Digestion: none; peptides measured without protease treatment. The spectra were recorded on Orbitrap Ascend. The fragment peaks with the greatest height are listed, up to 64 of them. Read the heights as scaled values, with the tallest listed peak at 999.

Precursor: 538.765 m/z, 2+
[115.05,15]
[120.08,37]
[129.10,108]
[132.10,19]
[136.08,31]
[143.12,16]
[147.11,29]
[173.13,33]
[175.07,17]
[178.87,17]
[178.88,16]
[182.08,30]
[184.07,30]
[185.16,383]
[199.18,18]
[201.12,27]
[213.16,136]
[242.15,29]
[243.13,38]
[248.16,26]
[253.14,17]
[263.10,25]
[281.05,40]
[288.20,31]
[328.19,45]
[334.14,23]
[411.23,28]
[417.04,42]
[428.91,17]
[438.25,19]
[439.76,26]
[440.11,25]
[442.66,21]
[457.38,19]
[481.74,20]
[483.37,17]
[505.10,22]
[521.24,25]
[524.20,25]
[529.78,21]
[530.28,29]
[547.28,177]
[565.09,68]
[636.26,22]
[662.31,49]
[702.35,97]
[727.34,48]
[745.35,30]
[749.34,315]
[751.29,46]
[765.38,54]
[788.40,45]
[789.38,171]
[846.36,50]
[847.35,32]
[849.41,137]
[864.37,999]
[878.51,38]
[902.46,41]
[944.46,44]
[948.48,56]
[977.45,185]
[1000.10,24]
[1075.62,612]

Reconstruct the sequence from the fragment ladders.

The uncharged mass of the precursor at m/z 538.765 (2+) is 1075.515 Da.

y ladder (C-terminus first), start = water + proton (19.018):
y1 132.10: +113.08 = L/I
y2 288.20: +156.10 = R
y 547.28: +259.08 = tentatively M + Q, order unknown
y 662.31: +115.03 = D
y 749.34: +87.03 = S
y 864.37: +115.03 = D
y 977.45: +113.08 = L/I
Spacing between the final y ion and MH+: 99.07 = V

Stepping through the b ions from the N-terminus, beginning from a proton (1.007):
b2 213.16: +212.15 = tentatively L/I + V, order unknown
b3 328.19: +115.03 = D

Sequence with mass gaps: VLDSD{259.08}RL. Mass does not tell L from I, so L stands for either.

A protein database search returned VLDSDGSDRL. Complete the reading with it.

259.08 Da is GSD, whose residues add up to 259.080.
Total: 1075.515 Da calculated, 1075.515 Da from the precursor.

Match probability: 99%
Assigned peaks: 132.10 = y1 | 185.16 = a2 | 213.16 = b2 | 288.20 = y2 | 328.19 = b3 | 547.28 = y5 | 662.31 = y6 | 749.34 = y7 | 846.36 = y8-H2O | 847.35 = y8-NH3 | 864.37 = y8 | 977.45 = y9
Likely interfering peptide: KVFAGYYTK (2+), giving 147.11 = y1 | 248.16 = y2 | 411.23 = y3 | 702.35 = y6 | 849.41 = y7 | 948.48 = y8